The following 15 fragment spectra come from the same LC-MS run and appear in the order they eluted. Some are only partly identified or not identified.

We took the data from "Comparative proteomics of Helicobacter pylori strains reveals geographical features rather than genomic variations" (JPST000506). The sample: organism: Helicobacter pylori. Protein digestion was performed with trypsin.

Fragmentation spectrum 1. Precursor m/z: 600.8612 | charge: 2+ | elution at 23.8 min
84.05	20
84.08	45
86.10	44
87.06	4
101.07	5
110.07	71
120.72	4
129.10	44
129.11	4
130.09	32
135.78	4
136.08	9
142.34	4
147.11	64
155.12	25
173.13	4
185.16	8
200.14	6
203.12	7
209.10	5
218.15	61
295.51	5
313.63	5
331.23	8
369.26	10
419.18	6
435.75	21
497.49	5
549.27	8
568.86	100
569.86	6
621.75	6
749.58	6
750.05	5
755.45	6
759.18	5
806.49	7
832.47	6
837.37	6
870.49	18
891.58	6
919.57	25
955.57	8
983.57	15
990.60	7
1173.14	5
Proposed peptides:
1. VLRPAM(ox)VSIAK	very likely
Error: +1.5 ppm | Share of listed intensity explained: 62% | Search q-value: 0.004 | Protein match: Protein GrpE (grpE, P55970) | Organism: Helicobacter pylori
Annotated peaks:
mz,ion
147.11,y1
218.15,y2
331.23,y3
369.26,b3
870.49,b8
435.75,b8 2+
983.57,b9
129.10,y1-H2O
130.09,y1-NH3
200.14,y2-H2O
806.49,b8-CH4SO
185.16,a2
568.86,precursor-CH4SO 2+
84.08,K-NH3 immonium
86.10,L/I immonium

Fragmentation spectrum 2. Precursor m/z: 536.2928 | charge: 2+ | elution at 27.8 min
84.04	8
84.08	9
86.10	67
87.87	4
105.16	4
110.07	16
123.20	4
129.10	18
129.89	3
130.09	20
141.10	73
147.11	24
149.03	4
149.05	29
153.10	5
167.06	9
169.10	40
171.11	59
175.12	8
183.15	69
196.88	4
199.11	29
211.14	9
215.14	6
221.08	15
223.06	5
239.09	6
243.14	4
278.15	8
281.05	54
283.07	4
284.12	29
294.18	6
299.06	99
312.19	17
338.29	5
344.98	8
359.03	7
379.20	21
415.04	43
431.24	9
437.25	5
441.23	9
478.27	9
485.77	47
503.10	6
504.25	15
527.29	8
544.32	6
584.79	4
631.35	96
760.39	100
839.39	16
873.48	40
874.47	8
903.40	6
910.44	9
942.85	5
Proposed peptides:
1. TPIESLQQR	near certain
Error: -0.9 ppm | Share of listed intensity explained: 48% | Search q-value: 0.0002 | Protein match: Uncharacterized protein HP_0396 (HP_0396, O25157) | Organism: Helicobacter pylori
Annotated peaks:
mz,ion
175.12,y1
431.24,y3
544.32,y4
631.35,y5
760.39,y6
873.48,y7
485.77,y8 2+
199.11,b2
312.19,b3
441.23,b4
294.18,b3-H2O
171.11,a2
527.29,precursor-H2O 2+
183.15,PI-CO internal
211.14,PI internal
215.14,IE-CO internal
243.14,IE internal
84.04,E-H2O immonium
86.10,L/I immonium

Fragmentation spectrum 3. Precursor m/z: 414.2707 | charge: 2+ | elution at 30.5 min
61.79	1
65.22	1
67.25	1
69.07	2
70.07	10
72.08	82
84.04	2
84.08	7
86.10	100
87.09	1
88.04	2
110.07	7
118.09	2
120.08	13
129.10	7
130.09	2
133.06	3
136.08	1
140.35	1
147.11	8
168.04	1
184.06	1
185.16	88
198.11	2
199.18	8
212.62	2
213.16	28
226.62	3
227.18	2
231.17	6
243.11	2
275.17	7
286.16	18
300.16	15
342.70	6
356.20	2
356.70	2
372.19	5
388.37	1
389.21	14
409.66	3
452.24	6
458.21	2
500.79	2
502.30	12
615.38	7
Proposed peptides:
1. VLIINGAK	near certain
Error: -1.0 ppm | Share of listed intensity explained: 76% | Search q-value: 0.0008
Annotated peaks:
mz,ion
147.11,y1
275.17,y3
389.21,y4
502.30,y5
615.38,y6
213.16,b2
129.10,y1-H2O
130.09,y1-NH3
372.19,y4-NH3
185.16,a2
199.18,LI-CO internal
227.18,LI internal
243.11,NGA internal
72.08,V immonium
84.08,K-NH3 immonium
86.10,L/I immonium

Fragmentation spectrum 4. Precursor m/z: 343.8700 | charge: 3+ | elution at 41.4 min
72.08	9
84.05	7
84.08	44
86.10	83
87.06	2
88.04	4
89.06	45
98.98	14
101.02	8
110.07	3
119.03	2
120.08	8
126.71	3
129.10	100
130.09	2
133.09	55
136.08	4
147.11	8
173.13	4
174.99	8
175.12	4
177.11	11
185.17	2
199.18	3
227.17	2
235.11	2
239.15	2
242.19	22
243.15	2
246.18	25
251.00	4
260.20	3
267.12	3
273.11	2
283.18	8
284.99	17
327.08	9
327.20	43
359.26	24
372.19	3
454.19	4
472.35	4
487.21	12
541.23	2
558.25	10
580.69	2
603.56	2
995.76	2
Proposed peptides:
1. NKEDAILKV	near certain
Error: +1.5 ppm | Share of listed intensity explained: 36% | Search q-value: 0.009 | Protein match: Ribosome-recycling factor (frr, P56398) | Organism: Helicobacter pylori
Annotated peaks:
mz,ion
246.18,y2
359.26,y3
472.35,y4
243.15,b2
372.19,b3
487.21,b4
558.25,b5
235.11,b4-H2O 2+
541.23,b5-NH3
87.06,a1
72.08,V immonium
84.05,E-H2O immonium
84.08,K-NH3 immonium
86.10,L/I immonium
88.04,D immonium

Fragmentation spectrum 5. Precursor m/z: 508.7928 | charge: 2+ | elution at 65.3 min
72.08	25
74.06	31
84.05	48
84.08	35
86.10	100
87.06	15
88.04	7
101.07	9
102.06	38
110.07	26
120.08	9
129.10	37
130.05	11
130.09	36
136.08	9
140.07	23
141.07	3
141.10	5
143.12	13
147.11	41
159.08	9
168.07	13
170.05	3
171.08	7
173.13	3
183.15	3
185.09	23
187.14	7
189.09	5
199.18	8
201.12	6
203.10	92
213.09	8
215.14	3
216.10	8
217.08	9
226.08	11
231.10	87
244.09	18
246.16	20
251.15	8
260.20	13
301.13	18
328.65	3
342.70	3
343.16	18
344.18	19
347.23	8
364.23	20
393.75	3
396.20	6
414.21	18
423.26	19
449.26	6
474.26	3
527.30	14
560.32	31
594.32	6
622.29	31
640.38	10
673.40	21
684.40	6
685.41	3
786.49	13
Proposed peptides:
1. TELIHYIK	near certain
Error: +0.8 ppm | Share of listed intensity explained: 68% | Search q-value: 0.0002 | Protein match: Phosphoenolpyruvate synthase (ppsA, P56070) | Organism: Helicobacter pylori
Annotated peaks:
mz,ion
147.11,y1
260.20,y2
423.26,y3
560.32,y4
673.40,y5
786.49,y6
393.75,y6 2+
231.10,b2
344.18,b3
594.32,b5
129.10,y1-H2O
130.09,y1-NH3
449.26,y7-H2O 2+
213.09,b2-H2O
74.06,a1
203.10,a2
251.15,IH internal
301.13,HY internal
364.23,LIH internal
414.21,IHY internal
527.30,LIHY internal
84.05,E-H2O immonium
84.08,K-NH3 immonium
86.10,L/I immonium
102.06,E immonium
110.07,H immonium
136.08,Y immonium

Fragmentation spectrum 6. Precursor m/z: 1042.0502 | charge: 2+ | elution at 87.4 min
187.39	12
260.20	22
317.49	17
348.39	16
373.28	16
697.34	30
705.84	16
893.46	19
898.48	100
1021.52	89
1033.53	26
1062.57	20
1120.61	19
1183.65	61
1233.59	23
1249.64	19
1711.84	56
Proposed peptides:
1. NSPNQRPVQPDYNTVIIK	very likely
Error: +0.0 ppm | Share of listed intensity explained: 44% | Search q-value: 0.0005
Annotated peaks:
mz,ion
260.20,y2
373.28,y3
1062.57,y9
697.34,b6
893.46,b8
1021.52,b9
1233.59,b11
1033.53,precursor-NH3 2+

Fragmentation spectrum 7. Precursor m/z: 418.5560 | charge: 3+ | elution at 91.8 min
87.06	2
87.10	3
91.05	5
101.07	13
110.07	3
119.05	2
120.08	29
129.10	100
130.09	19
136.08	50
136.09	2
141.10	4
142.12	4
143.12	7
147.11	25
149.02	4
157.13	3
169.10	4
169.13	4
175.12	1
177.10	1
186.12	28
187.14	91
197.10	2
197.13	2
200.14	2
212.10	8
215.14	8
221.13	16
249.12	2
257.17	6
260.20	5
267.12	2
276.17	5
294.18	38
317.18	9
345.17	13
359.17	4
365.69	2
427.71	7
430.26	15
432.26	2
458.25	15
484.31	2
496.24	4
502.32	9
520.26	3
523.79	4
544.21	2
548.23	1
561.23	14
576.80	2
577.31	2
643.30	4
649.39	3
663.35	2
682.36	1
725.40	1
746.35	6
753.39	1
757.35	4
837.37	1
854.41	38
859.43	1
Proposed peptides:
1. TLGKPNFSDFK	near certain
Error: +0.8 ppm | Share of listed intensity explained: 65% | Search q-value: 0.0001
Annotated peaks:
mz,ion
147.11,y1
294.18,y2
496.24,y4
643.30,y5
757.35,y6
854.41,y7
427.71,y7 2+
520.26,y9 2+
576.80,y10 2+
215.14,b2
129.10,y1-H2O
130.09,y1-NH3
276.17,y2-H2O
837.37,y7-NH3
197.13,b2-H2O
187.14,a2
186.12,GK internal
212.10,PN internal
359.17,PNF internal
561.23,PNFSD internal
87.06,N immonium
120.08,F immonium
577.31,y10 2+ iso1

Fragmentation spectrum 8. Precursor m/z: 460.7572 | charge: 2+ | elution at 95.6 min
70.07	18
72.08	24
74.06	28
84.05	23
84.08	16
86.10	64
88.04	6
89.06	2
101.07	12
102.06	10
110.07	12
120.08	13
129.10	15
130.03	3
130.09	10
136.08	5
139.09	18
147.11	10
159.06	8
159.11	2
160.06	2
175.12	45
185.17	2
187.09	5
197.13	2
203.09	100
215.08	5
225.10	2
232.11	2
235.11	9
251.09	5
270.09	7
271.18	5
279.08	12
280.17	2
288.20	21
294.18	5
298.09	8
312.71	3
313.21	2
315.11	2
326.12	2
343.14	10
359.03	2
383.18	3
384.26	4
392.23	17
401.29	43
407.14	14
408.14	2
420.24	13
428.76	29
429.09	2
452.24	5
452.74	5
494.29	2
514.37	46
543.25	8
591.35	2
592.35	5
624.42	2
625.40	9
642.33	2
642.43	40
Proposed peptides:
1. M(ox)MQILIR	likely
2. MM(ox)QILIR	long shot
Protein match: Chaperone protein ClpB (clpB, P71404) | Organism: Helicobacter pylori
Annotated peaks for the leading candidate:
mz,ion
175.12,y1
288.20,y2
401.29,y3
514.37,y4
642.43,y5
279.08,b2
407.14,b3
271.18,y2-NH3
384.26,y3-NH3
625.40,y5-NH3
313.21,y5-NH3 2+
215.08,b2-CH4SO
343.14,b3-CH4SO
251.09,a2
428.76,precursor-CH4SO 2+
452.24,precursor-NH3 2+
84.05,Q-NH3 immonium
86.10,L/I immonium
101.07,Q immonium
452.74,precursor-NH3 2+ iso1

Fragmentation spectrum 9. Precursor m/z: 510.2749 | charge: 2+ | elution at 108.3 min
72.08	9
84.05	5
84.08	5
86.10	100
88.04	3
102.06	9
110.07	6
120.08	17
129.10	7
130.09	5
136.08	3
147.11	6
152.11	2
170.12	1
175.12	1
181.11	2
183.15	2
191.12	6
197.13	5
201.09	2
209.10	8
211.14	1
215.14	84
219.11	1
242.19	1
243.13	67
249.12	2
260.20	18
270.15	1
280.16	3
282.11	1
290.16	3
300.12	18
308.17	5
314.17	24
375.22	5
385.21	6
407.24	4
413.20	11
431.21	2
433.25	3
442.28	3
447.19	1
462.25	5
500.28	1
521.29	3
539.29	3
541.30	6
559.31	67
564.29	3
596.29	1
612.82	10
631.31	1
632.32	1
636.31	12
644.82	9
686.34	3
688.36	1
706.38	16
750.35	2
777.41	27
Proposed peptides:
1. LEAFPSDLK	near certain
Error: +1.7 ppm | Share of listed intensity explained: 81% | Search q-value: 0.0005 | Protein match: Adenylosuccinate synthetase (purA, Q9ZMI1) | Organism: Helicobacter pylori
Annotated peaks:
mz,ion
147.11,y1
260.20,y2
375.22,y3
462.25,y4
559.31,y5
280.16,y5 2+
706.38,y6
777.41,y7
243.13,b2
314.17,b3
129.10,y1-H2O
130.09,y1-NH3
242.19,y2-H2O
541.30,y5-H2O
215.14,a2
191.12,AF-CO internal
201.09,EA internal
219.11,AF internal
282.11,PSD-H2O internal
300.12,PSD internal
413.20,PSDL internal
447.19,FPSD internal
84.05,E-H2O immonium
84.08,K-NH3 immonium
86.10,L/I immonium
88.04,D immonium
102.06,E immonium
120.08,F immonium

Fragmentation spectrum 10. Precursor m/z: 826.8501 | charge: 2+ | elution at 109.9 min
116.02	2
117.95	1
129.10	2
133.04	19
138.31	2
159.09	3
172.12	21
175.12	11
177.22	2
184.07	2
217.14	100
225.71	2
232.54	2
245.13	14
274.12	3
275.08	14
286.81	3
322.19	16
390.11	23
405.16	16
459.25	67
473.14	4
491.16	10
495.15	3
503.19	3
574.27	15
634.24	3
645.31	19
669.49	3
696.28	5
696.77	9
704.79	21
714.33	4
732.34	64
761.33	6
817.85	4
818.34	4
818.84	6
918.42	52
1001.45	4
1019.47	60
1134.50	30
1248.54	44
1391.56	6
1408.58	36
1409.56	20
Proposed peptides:
1. MIC(cam)NDTWSADHFR	near certain
Error: -0.9 ppm | Share of listed intensity explained: 89% | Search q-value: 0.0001
Annotated peaks:
mz,ion
175.12,y1
322.19,y2
459.25,y3
574.27,y4
645.31,y5
732.34,y6
918.42,y7
1019.47,y8
1134.50,y9
1248.54,y10
1408.58,y11
704.79,y11 2+
761.33,y12 2+
245.13,b2
405.16,b3
634.24,b5
714.33,y6-H2O
1001.45,y8-H2O
1391.56,y11-NH3
696.28,y11-NH3 2+
217.14,a2
817.85,precursor-H2O 2+
818.34,precursor-NH3 2+
274.12,IC(cam) internal
275.08,C(cam)N internal
390.11,C(cam)ND internal
491.16,C(cam)NDT internal
133.04,C(cam) immonium
159.09,W immonium
818.84,precursor-NH3 2+ iso1

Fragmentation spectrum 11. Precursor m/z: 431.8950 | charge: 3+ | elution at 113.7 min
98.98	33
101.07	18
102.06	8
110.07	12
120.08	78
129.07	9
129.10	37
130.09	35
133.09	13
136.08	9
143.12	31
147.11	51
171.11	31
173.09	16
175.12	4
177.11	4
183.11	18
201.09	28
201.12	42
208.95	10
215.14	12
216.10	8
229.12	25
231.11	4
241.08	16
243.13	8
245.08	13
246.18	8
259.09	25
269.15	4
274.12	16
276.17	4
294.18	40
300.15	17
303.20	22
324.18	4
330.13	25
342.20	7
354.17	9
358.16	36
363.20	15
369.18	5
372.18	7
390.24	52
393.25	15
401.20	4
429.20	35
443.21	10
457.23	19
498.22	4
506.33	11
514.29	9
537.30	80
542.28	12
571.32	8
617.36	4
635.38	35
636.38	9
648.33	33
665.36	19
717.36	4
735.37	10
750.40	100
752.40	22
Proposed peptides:
1. VAEELSQFSGVK	near certain
Error: +1.5 ppm | Share of listed intensity explained: 64% | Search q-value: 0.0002 | Protein match: Fumarate hydratase class II (fumC, O25883) | Organism: Helicobacter pylori
Annotated peaks:
mz,ion
147.11,y1
246.18,y2
303.20,y3
390.24,y4
537.30,y5
269.15,y5 2+
665.36,y6
752.40,y7
171.11,b2
300.15,b3
429.20,b4
542.28,b5
129.10,y1-H2O
130.09,y1-NH3
648.33,y6-NH3
324.18,y6-H2O 2+
735.37,y7-NH3
143.12,a2
401.20,a4
514.29,a5
173.09,AE-CO internal
183.11,LS-H2O internal
201.09,AE internal
201.12,LS internal
215.14,EL-CO internal
216.10,SQ internal
241.08,EE-H2O internal
243.13,EL internal
259.09,EE internal
330.13,AEE internal
354.17,EEL-H2O internal
372.18,EEL internal
443.21,AEEL internal
101.07,Q immonium
102.06,E immonium
120.08,F immonium

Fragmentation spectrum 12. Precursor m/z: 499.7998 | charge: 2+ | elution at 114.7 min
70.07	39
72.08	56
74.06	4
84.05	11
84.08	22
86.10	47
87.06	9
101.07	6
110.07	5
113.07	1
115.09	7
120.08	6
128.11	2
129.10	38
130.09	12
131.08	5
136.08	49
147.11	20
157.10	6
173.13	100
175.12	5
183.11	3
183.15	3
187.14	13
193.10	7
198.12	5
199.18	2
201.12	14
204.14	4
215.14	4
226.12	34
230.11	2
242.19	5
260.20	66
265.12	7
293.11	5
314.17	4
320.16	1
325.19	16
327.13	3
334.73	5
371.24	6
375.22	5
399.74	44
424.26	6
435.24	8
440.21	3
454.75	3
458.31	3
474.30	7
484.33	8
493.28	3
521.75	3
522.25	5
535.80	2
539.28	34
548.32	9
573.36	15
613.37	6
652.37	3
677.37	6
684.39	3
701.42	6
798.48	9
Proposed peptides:
1. SLPQVVDIK	near certain
Error: +4.3 ppm | Share of listed intensity explained: 74% | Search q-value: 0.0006 | Protein match: UDP-N-acetylglucosamine 1-carboxyvinyltransferase (murA, P56189) | Organism: Helicobacter pylori
Annotated peaks:
mz,ion
147.11,y1
260.20,y2
375.22,y3
474.30,y4
573.36,y5
701.42,y6
798.48,y7
399.74,y7 2+
201.12,b2
129.10,y1-H2O
130.09,y1-NH3
242.19,y2-H2O
684.39,y6-NH3
183.11,b2-H2O
173.13,a2
198.12,PQ-CO internal
226.12,PQ internal
314.17,VVD internal
325.19,PQV internal
424.26,PQVV internal
539.28,PQVVD internal
652.37,PQVVDI internal
70.07,P immonium
72.08,V immonium
84.05,Q-NH3 immonium
84.08,K-NH3 immonium
86.10,L/I immonium
101.07,Q immonium
Likely also present: VGYEIIM(ox)R, charge 2, m/z 498.76; its peaks: b2 157.10, y1 175.12, b3 320.16, y3 435.24, y4 548.32, y5 677.37

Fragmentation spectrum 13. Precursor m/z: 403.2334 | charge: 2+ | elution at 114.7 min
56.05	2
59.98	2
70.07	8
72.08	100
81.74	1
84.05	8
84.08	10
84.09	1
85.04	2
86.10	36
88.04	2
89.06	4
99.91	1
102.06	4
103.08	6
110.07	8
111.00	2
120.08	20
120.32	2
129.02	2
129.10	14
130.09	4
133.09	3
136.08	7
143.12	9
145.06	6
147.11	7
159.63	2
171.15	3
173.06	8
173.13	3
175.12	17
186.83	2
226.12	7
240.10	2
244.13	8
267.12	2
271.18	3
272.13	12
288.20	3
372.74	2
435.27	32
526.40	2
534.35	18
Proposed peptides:
1. DGVVFLR	very likely
Error: +3.5 ppm | Share of listed intensity explained: 67% | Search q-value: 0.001
Annotated peaks:
mz,ion
175.12,y1
288.20,y2
435.27,y3
534.35,y4
173.06,b2
272.13,b3
271.18,y2-NH3
88.04,a1
145.06,a2
244.13,a3
72.08,V immonium
86.10,L/I immonium
120.08,F immonium

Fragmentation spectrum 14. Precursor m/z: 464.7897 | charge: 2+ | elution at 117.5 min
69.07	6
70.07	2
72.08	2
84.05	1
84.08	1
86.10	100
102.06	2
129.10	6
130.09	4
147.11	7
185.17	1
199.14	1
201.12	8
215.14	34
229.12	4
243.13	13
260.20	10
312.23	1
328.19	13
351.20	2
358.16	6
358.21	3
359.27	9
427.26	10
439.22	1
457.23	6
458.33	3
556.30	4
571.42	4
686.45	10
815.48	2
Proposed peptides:
1. IEDLVVIK	near certain
Error: +0.8 ppm | Share of listed intensity explained: 93% | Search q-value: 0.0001 | Protein match: Aminopeptidase HP_1037 (HP_1037, O25681) | Organism: Helicobacter pylori
Annotated peaks:
mz,ion
147.11,y1
260.20,y2
359.27,y3
458.33,y4
571.42,y5
686.45,y6
815.48,y7
243.13,b2
358.16,b3
129.10,y1-H2O
130.09,y1-NH3
215.14,a2
199.14,VV internal
201.12,DL-CO internal
229.12,DL internal
312.23,LVV internal
328.19,DLV internal
427.26,DLVV internal
457.23,EDLV internal
72.08,V immonium
84.05,E-H2O immonium
84.08,K-NH3 immonium
86.10,L/I immonium
102.06,E immonium

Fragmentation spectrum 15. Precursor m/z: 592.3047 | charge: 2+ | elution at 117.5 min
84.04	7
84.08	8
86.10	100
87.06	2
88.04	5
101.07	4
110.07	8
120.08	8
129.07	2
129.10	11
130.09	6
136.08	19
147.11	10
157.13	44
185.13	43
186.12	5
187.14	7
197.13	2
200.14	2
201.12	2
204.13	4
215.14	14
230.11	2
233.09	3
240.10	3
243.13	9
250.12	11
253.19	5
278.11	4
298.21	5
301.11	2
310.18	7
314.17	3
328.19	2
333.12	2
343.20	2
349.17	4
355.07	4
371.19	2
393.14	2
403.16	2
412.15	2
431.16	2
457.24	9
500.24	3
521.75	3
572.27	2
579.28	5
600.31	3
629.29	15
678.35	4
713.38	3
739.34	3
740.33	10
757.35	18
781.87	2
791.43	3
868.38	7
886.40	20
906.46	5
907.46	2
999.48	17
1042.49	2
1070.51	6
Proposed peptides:
1. IALEQGDFYK	near certain
Error: +2.3 ppm | Share of listed intensity explained: 78% | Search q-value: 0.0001
Annotated peaks:
mz,ion
147.11,y1
310.18,y2
457.24,y3
572.27,y4
629.29,y5
757.35,y6
886.40,y7
999.48,y8
500.24,y8 2+
1070.51,y9
185.13,b2
298.21,b3
129.10,y1-H2O
130.09,y1-NH3
739.34,y6-H2O
740.33,y6-NH3
868.38,y7-H2O
157.13,a2
215.14,LE-CO internal
243.13,LE internal
301.11,QGD internal
314.17,ALE internal
371.19,LEQ internal
84.04,E-H2O immonium
84.08,K-NH3 immonium
86.10,L/I immonium
88.04,D immonium
101.07,Q immonium
120.08,F immonium
136.08,Y immonium
Likely also present: NYDLVMVSDK, charge 2, m/z 592.29; its peaks: b2 278.11, y3 349.17, b3 393.14, y5 579.28, y6 678.35, y7 791.43, y8 906.46